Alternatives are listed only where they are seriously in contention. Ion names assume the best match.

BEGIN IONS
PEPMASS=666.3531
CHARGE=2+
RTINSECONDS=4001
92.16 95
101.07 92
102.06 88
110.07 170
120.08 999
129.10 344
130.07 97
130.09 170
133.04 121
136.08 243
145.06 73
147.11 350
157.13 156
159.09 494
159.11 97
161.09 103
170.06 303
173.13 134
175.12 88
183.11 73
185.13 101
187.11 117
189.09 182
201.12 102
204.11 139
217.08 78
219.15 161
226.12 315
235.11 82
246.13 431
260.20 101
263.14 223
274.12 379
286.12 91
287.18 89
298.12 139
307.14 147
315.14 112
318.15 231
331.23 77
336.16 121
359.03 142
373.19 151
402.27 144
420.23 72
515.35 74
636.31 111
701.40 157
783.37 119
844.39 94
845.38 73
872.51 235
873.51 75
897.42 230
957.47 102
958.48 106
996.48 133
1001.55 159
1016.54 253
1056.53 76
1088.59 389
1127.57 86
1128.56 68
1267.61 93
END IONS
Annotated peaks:
102.06	E immonium
129.10	y1-H2O
130.09	y1-NH3
145.06	b2
147.11	y1
226.12	b3-H2O
260.20	y2
331.23	y3
402.27	y4
515.35	y5
872.51	y8
1001.55	y9
1088.59	y10
Proposed peptide: GSVSEDELIAAIK
How sure: good, 90%
Error: -4.8 ppm
Matched intensity: 23%
Bonds covered: 9 of 12
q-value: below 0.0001
Measured neutral mass: 1330.692 Da
Order taken from the database: G1-S2, D6-L8

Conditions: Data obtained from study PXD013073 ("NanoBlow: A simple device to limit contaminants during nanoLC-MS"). The sample was prepared from Mus musculus. The sample: material: brain tryptic digest; dose: 100 ng peptide injected. Protease for the digest: trypsin. Mass spectrometer: Q Exactive. Fragmentation method: HCD.